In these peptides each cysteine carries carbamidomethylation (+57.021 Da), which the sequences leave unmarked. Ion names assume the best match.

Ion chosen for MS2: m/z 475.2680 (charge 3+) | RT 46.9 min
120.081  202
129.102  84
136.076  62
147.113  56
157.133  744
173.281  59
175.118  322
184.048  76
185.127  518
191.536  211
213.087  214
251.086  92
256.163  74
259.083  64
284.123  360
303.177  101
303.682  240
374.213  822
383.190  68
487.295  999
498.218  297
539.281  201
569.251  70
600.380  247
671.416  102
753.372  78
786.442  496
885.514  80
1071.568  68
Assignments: y4 at 487.295; y3 at 374.213; a2 at 157.133; b2 at 185.127; y7 at 786.442; int(APD) at 284.123; y1 at 175.118; int(PDAVD) at 498.218; y5 at 600.380; int(PD) at 213.087; b6 at 539.281; y6 at 671.416; y2 at 303.177; y8 at 885.514; b8 at 753.372; b3 at 256.163; int(PDAVDA) at 569.251; y10 at 1071.568; int(PDAV) at 383.190
Possible identities:
1. AIAPDAVDALLAQR	firm
PTMs: none
Precursor error: -0.6 ppm
Explained intensity: 84%
Bond coverage: 11 of 13
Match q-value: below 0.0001
Observed mass: 1422.782 Da
Order not fixed by the main ion series: A1-I2, D5-A6

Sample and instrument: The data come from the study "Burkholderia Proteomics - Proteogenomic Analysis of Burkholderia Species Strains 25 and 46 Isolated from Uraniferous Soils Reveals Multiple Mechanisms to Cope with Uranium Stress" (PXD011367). Biological source: Burkholderia sp. H5.7(2011). Protein cleavage by trypsin. For these measurements the instrument was Q Exactive.